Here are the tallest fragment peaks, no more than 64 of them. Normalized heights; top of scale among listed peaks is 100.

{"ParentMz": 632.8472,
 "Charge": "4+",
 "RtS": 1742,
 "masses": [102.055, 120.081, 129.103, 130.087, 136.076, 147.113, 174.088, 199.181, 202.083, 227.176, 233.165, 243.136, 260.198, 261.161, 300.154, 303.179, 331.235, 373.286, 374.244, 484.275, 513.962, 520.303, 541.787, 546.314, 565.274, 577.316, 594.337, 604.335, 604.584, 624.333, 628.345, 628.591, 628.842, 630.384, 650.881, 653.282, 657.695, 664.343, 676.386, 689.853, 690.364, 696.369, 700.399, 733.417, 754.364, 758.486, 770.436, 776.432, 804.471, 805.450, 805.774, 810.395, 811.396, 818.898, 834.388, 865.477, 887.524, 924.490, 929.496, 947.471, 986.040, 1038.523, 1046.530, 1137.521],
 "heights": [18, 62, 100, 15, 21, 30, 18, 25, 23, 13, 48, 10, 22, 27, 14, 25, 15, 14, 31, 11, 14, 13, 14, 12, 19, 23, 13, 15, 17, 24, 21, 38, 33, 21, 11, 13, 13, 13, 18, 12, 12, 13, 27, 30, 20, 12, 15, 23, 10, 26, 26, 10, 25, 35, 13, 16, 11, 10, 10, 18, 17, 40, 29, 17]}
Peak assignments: 147.113 y1 +K | 260.198 y2 +L | 331.235 y3 +A | 630.384 y6 +AID | 758.486 y7 +K | 887.524 y8 +E | 594.337 y11^2+ +SNV | 650.881 y12^2+ +I | 865.477 y16^2+ | 577.316 y16^3+ | 929.496 y17^2+ +Q | 986.040 y18^2+ +I | 657.695 y18^3+ | 700.399 y19^3+ +K | 733.417 y20^3+ +V | 776.432 y21^3+ +E | 805.450 y22^3+ +S | 604.335 y22^4+ | 202.083 b2 +NS | 129.103 y1-H2O | 130.087 y1-NH3 | 770.436 y14-H2O^2+ | 174.088 a2 | 628.345 p-H2O^4+ | 628.591 p-NH3^4+ | 300.154 AID internal | 102.055 imm(E) | 604.584 y22^4+ isotope | 628.842 p-NH3^4+ isotope
Rank 1: NSEVKIQGDEKISNVEKAIDALK - 0.99
PTMs: none | Molecular formula: C108H186N30O39 | Mass error: +4.1 ppm | Backbone bonds with an ion: 15 of 22 | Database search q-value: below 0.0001 | Precursor neutral mass: 2527.360 Da | Order taken from the database: G8-K11, S13-V15, A18-D20

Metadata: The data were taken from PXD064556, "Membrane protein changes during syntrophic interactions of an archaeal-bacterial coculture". Species in the dataset: Nitratidesulfovibrio vulgaris str. Hildenborough and Methanococcus maripaludis S2. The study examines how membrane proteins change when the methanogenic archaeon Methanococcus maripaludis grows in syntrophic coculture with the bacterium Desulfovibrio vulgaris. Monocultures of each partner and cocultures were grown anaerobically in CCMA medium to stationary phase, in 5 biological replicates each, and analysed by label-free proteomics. Conditions of this sample: treatment: monoculture; material: whole cells; medium: CCMA medium, anaerobic, 37 °C; time: stationary phase. The digestion used trypsin. Instrument used: Orbitrap Exploris 480. Fragmentation used: HCD.